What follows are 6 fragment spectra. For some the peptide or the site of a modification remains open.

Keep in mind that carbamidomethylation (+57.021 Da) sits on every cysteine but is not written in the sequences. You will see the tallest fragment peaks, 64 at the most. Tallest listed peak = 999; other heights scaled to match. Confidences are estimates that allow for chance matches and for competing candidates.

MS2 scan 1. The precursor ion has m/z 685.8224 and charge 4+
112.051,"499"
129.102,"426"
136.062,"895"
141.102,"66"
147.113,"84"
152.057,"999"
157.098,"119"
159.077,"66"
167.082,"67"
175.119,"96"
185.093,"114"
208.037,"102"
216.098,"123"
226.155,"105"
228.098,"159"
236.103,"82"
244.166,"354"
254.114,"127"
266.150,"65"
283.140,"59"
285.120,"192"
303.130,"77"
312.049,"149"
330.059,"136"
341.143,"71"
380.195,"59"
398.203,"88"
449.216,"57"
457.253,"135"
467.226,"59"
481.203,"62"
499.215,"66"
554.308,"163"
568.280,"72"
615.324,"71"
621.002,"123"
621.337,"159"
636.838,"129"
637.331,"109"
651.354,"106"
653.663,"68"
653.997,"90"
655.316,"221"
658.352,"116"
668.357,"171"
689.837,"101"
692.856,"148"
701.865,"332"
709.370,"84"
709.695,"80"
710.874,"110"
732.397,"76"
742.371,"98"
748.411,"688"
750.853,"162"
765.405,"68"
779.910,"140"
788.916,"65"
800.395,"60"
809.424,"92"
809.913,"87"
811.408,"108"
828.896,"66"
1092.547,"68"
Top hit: ASSPSSPPAGGSTGVSSARPSS(+79.97)PPPPGGAR, low, 55% or ASSPSSPPAGGSTGVSSARPS(+79.97)SPPPPGGAR, very low, 15% or ASSPSSPPAGGSTGVSS(+79.97)ARPSSPPPPGGAR, very low, 10%
Peak labels (first sequence): y1 +R (175.119), y5 (457.253), y6 +P (554.308), y7 +P (651.354), y8 +P (748.411), y15++ (750.853), y16++ +V (800.395), y17++ +G (828.896), b2 +AS (159.077), y13-NH3++ (655.316), y14-H3PO4++ (658.352), y15-H3PO4++ (701.865), y17-H3PO4++ (779.910), b3-H2O (228.098), b6-H2O (499.215), int. PPA (266.150), int. PAGG (283.140), int. GGST (303.130), int. PPAGG (380.195), int. PPAGGS (467.226)

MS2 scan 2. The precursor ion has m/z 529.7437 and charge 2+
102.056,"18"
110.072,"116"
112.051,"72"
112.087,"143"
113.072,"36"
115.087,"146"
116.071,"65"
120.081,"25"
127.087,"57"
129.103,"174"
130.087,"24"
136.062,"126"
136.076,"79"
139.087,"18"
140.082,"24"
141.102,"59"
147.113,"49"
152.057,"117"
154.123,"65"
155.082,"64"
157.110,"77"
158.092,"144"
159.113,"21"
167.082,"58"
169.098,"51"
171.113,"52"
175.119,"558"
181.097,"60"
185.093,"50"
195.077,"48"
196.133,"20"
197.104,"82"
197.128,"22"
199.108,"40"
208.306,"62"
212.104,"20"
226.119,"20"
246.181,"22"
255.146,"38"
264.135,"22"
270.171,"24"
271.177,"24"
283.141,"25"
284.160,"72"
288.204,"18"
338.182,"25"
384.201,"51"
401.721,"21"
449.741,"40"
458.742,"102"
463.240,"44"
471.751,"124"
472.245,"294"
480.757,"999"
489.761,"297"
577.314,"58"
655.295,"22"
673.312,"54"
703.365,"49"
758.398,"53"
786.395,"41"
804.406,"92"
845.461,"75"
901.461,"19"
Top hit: RT(+79.97)GSMGTLR, moderate, 65% or RTGS(+79.97)MGTLR, very low, 35%
Peak labels (first sequence): y1 +R (175.119), y2 +L (288.204), y5 +MGT (577.314), y1-H2O (157.110), y1-NH3 (158.092), y2-NH3 (271.177), y7-H2O (703.365), y8-H3PO4 (804.406), b4-H3PO4 (384.201), b7-H3PO4 (673.312), b8-H3PO4 (786.395), precursor-H3PO4++ (480.757), immonium R-NH3 (112.087)

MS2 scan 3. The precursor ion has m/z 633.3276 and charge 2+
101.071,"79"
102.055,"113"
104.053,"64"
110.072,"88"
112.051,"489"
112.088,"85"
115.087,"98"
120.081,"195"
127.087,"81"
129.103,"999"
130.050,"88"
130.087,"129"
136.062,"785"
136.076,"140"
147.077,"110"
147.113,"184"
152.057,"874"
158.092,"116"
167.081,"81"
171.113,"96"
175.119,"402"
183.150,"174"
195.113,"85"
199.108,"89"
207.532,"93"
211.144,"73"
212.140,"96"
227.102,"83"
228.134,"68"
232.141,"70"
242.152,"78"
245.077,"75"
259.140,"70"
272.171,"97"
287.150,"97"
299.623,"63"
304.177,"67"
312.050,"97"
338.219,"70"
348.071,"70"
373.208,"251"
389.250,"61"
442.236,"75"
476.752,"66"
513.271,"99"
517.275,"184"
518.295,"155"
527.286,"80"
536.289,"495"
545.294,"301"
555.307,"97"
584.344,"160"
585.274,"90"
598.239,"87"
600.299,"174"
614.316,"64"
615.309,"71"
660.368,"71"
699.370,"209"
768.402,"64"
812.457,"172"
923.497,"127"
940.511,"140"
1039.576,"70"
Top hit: KVQIVSAS(+79.97)PEK, high, 90% or KVQIVS(+79.97)ASPEK, very low, 5%
Peak labels (first sequence): y1 +K (147.113), y3 +PE (373.208), y1-H2O (129.103), y1-NH3 (130.087), y4-H3PO4 (442.236), y5-H3PO4 (513.271), y6-H3PO4 (600.299), y7-H3PO4 (699.370), y8-H3PO4 (812.457), y9-H3PO4 (940.511), y10-H3PO4 (1039.576), b2-NH3 (211.144), b3-H2O (338.219), precursor-H3PO4++ (584.344), immonium Q (101.071), immonium E (102.055)

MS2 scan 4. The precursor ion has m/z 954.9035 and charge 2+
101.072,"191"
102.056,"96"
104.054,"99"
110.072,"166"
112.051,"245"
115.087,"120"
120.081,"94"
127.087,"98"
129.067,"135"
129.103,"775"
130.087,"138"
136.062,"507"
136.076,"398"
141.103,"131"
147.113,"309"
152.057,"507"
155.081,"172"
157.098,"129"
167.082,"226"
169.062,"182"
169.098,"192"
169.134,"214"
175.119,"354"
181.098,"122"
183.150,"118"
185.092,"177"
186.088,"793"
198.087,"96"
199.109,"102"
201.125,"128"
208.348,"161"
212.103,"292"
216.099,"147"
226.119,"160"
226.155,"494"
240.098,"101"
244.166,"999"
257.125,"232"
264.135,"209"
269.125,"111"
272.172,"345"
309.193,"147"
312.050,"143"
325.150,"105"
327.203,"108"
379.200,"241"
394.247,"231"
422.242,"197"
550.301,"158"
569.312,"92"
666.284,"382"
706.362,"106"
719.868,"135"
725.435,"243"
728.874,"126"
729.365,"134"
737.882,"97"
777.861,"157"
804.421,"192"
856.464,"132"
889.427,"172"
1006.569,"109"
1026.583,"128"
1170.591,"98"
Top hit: GQAPGGPIFHNS(+79.97)PGST(+79.97)PK, moderate, 75% or GQAPGGPIFHNS(+79.97)PGS(+79.97)TPK, very low, 15%
Peak labels (first sequence): y1 +K (147.113), y2 +P (244.166), y6 (666.284), b2 +GQ (186.088), b3 +A (257.125), y1-H2O (129.103), y1-NH3 (130.087), y2-H2O (226.155), y3-H3PO4 (327.203), y15-H3PO4++ (777.861), b2-NH3 (169.062), b3-NH3 (240.098), int. PGG (212.103), int. APG (226.119), int. PGGPI (422.242), int. PGGPIF (569.312), immonium Q (101.072), immonium H (110.072), immonium F (120.081)

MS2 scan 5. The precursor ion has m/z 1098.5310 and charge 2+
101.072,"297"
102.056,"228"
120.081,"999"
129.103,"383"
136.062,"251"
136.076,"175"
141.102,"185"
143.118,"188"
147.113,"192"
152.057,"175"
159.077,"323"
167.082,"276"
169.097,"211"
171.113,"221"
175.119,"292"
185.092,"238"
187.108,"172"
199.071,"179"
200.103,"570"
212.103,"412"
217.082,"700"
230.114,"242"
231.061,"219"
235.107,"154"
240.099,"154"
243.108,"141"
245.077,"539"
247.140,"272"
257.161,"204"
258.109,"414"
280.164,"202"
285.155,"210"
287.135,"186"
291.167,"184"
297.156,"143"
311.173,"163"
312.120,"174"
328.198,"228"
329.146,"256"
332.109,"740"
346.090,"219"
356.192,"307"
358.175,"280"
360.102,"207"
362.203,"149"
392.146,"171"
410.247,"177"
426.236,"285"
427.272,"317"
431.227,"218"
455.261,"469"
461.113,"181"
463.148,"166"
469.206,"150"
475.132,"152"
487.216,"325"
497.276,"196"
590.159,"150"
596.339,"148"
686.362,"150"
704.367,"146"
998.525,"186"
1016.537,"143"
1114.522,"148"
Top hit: ASAQEPSIQAVALQATTS(+79.97)ASGK, moderate, 80% or ASAQEPSIQAVALQAT(+79.97)TSASGK, very low, 5%
Peak labels (first sequence): y1 +K (147.113), y3 +SG (291.167), y4 +A (362.203), y11 (1114.522), b2 +AS (159.077), b3 +A (230.114), b4 +Q (358.175), b5 +E (487.216), y1-H2O (129.103), y2-NH3 (187.108), y5-H3PO4 (431.227), y11-H3PO4 (1016.537), b3-H2O (212.103), b5-H2O (469.206), immonium Q (101.072), immonium E (102.056)

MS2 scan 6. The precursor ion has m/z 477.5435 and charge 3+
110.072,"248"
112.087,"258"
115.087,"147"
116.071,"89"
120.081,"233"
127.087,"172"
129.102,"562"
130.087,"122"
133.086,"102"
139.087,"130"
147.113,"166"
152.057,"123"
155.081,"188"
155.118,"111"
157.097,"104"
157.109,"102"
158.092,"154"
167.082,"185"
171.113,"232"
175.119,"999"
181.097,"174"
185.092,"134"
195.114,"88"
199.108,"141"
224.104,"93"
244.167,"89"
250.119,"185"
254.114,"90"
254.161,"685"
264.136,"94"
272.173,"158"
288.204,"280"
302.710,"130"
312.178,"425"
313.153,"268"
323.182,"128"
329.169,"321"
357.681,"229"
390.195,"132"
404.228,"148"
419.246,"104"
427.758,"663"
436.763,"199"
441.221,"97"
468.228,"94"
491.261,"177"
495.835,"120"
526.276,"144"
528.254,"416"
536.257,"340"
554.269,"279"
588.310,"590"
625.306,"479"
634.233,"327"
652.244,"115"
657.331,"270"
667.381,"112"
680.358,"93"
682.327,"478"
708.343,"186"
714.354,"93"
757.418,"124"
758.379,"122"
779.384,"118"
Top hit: RPS(+79.97)SGSPGPSEHR, low, 60% or RPSS(+79.97)GSPGPSEHR, very low, 25% or RPSSGS(+79.97)PGPSEHR, very low, 15%
Peak labels (first sequence): y1 +R (175.119), y2 +H (312.178), y3 +E (441.221), y4 +S (528.254), y5 +P (625.306), y5++ (313.153), y6 +G (682.327), y7 +P (779.384), y7++ (390.195), b2 +RP (254.161), b6 (652.244), y1-H2O (157.109), y1-NH3 (158.092), b3-H3PO4 (323.182), b6-H3PO4 (554.269), b6-H2O (634.233), b8-H3PO4 (708.343), immonium H (110.072), immonium R-NH3 (112.087)

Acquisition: Sample from Neurospora crassa. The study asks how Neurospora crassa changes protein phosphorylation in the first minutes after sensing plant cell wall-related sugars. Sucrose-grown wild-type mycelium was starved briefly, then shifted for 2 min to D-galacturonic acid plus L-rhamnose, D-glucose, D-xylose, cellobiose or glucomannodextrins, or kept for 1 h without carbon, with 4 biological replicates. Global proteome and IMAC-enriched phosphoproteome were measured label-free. Cleavage enzyme: trypsin. MS/MS acquired on Q Exactive.